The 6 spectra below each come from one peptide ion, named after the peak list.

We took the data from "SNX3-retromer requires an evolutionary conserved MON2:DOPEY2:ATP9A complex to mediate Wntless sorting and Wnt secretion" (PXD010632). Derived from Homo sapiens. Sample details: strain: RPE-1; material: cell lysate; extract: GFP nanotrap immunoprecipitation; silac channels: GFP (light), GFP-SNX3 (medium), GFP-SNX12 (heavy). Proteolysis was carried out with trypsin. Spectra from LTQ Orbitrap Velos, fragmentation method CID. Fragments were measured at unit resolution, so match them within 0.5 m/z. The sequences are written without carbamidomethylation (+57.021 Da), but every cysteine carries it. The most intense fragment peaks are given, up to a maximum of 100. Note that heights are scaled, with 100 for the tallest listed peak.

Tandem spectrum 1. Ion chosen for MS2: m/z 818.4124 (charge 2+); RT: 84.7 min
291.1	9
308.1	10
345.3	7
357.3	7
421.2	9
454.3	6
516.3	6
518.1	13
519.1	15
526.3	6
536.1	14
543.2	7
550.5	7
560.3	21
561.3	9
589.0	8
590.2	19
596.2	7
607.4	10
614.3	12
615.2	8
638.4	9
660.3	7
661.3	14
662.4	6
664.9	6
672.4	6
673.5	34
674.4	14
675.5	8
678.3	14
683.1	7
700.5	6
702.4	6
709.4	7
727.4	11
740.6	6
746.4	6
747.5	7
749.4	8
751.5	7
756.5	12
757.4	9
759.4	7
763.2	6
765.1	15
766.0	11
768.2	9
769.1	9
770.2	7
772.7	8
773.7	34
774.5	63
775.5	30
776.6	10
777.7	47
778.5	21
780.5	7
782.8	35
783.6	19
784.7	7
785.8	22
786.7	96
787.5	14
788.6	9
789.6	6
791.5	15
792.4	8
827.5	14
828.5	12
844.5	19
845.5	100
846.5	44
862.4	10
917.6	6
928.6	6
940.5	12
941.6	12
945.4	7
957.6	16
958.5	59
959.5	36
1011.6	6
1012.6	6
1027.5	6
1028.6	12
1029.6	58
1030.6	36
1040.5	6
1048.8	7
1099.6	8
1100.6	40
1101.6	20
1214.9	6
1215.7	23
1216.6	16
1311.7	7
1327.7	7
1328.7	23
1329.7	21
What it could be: {"CM(+15.99)LDAALATLNTHGK(+4.03)": "99%"}
Error: +2.7 ppm | Species: Homo sapiens | Observed mass: 1634.810 Da | Order not shown by the fragments: C1-M2, N11-T12, H13-K15
Fragment ions: 345.3 y3, 560.3 y5, 673.5 y6, 774.5 y7, 845.5 y8, 958.5 y9, 1029.6 y10, 1100.6 y11, 1215.7 y12, 1328.7 y13, 664.9 y13 2+, 308.1 b2, 421.2 b3, 536.1 b4, 678.3 b6, 791.5 b7, 862.4 b8, 543.2 y5-NH3, 756.5 y7-H2O, 1011.6 y10-H2O, 1311.7 y13-NH3, 518.1 b4-H2O, 660.3 b6-H2O, 945.4 b9-H2O, 561.3 y5 13C, 674.4 y6 13C, 775.5 y7 13C, 792.4 b7 13C, 846.5 y8 13C, 959.5 y9 13C, 1030.6 y10 13C, 1101.6 y11 13C, 1216.6 y12 13C, 1329.7 y13 13C

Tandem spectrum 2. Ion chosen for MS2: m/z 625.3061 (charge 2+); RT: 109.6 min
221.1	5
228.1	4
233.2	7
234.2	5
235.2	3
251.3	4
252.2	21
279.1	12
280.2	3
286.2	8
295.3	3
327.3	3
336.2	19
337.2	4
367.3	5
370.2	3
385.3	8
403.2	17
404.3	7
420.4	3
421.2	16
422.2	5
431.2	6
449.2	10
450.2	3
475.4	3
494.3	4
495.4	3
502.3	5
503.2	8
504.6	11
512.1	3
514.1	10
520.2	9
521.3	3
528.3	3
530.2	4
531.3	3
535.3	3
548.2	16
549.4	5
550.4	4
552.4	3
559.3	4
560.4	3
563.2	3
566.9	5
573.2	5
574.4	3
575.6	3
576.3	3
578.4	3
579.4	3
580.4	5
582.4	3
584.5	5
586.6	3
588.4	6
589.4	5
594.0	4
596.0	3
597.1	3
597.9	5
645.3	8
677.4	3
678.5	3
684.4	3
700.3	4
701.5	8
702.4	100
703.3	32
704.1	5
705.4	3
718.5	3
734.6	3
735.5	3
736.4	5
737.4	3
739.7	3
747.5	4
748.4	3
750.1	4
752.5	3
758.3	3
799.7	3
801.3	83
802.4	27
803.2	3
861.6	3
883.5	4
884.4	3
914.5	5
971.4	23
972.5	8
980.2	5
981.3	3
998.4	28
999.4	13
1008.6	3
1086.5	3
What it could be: {"YDGLVGMFDPK(+8.01)": "99%"}
Error: +2.9 ppm | Observed mass: 1248.598 Da | Order not shown by the fragments: P10-K11
Fragment ions: 252.2 y2, 367.3 y3, 514.1 y4, 645.3 y5, 702.4 y6, 801.3 y7, 914.5 y8, 971.4 y9, 1086.5 y10, 279.1 b2, 336.2 b3, 449.2 b4, 548.2 b5, 736.4 b7, 998.4 b9, 431.2 b4-H2O, 530.2 b5-H2O, 421.2 a4, 520.2 a5, 450.2 b4 13C, 549.4 b5 13C, 703.3 y6 13C, 737.4 b7 13C, 802.4 y7 13C, 972.5 y9 13C, 999.4 b9 13C

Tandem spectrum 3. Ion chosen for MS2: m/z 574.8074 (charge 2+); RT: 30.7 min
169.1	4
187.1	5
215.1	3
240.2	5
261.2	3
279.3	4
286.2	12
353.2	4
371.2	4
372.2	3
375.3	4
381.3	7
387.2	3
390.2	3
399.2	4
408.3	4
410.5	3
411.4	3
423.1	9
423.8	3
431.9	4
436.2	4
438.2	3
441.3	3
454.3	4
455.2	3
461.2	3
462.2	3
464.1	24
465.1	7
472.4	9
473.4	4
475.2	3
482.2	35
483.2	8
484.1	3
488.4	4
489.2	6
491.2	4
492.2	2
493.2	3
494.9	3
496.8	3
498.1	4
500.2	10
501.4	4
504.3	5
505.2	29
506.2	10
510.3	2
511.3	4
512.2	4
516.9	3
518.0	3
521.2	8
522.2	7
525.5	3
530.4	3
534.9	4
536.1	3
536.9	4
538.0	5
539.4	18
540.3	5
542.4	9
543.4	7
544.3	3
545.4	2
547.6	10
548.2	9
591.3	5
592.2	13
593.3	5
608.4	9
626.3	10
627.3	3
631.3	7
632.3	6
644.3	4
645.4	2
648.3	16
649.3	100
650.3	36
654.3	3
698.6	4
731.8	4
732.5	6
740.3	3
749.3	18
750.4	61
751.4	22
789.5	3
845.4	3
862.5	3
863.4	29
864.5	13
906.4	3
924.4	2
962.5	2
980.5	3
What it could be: {"EGVLTGSPEQK(+4.03)": "99%"}
Error: -1.8 ppm | Species: Homo sapiens | Observed mass: 1147.600 Da | Order not shown by the fragments: E1-G2, Q10-K11
Fragment ions: 279.3 y2, 408.3 y3, 505.2 y4, 592.2 y5, 649.3 y6, 750.4 y7, 863.4 y8, 962.5 y9, 187.1 b2, 286.2 b3, 399.2 b4, 500.2 b5, 644.3 b7, 390.2 y3-H2O, 631.3 y6-H2O, 845.4 y8-H2O, 169.1 b2-H2O, 626.3 b7-H2O, 980.5 b10-H2O, 371.2 a4, 482.2 b5-H2O or y9 2+, 501.4 b5 13C, 506.2 y4 13C, 593.3 y5 13C, 627.3 b7-H2O 13C, 650.3 y6 13C, 751.4 y7 13C, 864.5 y8 13C

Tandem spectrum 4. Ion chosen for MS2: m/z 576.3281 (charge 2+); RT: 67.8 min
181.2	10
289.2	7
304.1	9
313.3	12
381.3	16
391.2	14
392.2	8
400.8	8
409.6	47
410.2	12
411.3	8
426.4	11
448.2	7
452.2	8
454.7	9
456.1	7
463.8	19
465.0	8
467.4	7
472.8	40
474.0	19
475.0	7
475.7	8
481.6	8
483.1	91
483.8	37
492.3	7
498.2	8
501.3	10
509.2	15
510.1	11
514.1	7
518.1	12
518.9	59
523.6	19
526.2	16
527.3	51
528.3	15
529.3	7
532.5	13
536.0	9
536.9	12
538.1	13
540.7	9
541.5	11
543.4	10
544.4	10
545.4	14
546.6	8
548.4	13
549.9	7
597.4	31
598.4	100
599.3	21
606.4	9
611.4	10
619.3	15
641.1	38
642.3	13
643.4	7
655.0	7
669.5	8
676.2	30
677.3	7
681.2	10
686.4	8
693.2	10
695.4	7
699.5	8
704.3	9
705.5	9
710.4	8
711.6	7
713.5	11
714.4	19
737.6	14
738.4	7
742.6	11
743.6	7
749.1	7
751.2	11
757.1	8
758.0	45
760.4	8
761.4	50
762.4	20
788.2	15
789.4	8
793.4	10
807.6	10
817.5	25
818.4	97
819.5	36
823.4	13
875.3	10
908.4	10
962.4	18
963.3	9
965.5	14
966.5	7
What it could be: {"DAFGYATLK(+4.03)R(+6.02)": "99%"}
Error: +3.2 ppm | Species: Homo sapiens | Observed mass: 1150.642 Da | Order not shown by the fragments: none
Fragment ions: 181.2 y1, 313.3 y2, 426.4 y3, 527.3 y4, 598.4 y5, 761.4 y6, 818.4 y7, 409.6 y7 2+, 965.5 y8, 483.1 y8 2+, 518.9 y9 2+, 391.2 b4, 528.3 y4 13C, 599.3 y5 13C, 762.4 y6 13C, 819.5 y7 13C, 966.5 y8 13C

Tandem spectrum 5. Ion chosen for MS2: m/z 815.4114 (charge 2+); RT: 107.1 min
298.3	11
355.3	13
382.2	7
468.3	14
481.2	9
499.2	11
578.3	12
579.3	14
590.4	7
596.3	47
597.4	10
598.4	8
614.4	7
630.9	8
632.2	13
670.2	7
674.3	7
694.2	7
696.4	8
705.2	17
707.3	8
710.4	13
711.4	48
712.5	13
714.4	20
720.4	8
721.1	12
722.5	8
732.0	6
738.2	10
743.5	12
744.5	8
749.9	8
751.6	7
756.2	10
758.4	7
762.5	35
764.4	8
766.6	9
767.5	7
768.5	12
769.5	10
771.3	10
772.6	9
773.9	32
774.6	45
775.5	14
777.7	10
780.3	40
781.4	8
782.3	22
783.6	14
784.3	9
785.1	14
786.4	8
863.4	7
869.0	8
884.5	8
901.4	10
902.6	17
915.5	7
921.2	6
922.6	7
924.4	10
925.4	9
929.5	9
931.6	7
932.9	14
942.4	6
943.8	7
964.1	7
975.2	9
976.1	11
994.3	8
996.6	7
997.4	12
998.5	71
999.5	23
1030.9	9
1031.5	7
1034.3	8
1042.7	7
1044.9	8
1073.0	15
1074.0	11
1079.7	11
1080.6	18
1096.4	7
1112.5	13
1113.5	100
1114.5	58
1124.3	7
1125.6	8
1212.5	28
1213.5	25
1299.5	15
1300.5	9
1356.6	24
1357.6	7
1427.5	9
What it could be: {"TTAGSVDWTDQLGLR(+10.01)": "99%"}
Error: +3.0 ppm | Species: Homo sapiens | Observed mass: 1628.808 Da | Order not shown by the fragments: W8-T9, L14-R15
Fragment ions: 298.3 y2, 355.3 y3, 468.3 y4, 596.3 y5, 711.4 y6, 998.5 y8, 1113.5 y9, 1212.5 y10, 1299.5 y11, 1356.6 y12, 714.4 y13 2+, 632.2 b7, 1034.3 b10, 578.3 y5-H2O, 579.3 y5-NH3, 1096.4 y9-NH3, 499.2 b6-H2O, 901.4 b9-H2O, 1427.5 y13 or b14-H2O, 597.4 y5 13C, 712.5 y6 13C, 999.5 y8 13C, 1114.5 y9 13C, 1213.5 y10 13C, 1300.5 y11 13C, 1357.6 y12 13C

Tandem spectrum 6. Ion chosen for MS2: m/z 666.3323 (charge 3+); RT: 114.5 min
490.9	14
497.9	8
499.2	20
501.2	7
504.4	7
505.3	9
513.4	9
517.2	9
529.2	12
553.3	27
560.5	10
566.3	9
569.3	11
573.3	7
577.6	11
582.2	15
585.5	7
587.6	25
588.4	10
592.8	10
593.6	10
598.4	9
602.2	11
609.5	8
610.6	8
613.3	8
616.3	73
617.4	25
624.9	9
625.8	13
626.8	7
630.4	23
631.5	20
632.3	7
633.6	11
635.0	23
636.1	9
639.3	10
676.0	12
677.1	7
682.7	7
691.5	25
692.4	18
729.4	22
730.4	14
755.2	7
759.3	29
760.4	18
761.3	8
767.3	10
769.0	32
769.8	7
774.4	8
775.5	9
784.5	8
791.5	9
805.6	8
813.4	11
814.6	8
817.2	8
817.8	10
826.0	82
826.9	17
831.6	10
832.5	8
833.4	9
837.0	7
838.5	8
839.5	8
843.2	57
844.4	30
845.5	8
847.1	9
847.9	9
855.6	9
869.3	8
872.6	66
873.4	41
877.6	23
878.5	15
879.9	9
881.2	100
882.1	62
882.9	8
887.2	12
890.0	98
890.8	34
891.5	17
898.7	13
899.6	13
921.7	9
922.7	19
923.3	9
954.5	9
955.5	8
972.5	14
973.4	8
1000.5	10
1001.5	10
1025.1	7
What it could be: {"SMQNWHQLENLSNFIK(+8.01)": "99%"}
Error: +1.7 ppm | Species: Homo sapiens | Observed mass: 1995.975 Da | Order not shown by the fragments: S1-M2, H6-L8, N13-K16
Fragment ions: 529.2 y4, 616.3 y5, 729.4 y6, 843.2 y7, 972.5 y8, 676.0 y11 2+, 769.0 y12 2+, 826.0 y13 2+, 890.0 y14 2+, 635.0 b10 2+, 691.5 b11 2+, 617.4 y5 13C, 844.4 y7 13C, 973.4 y8 13C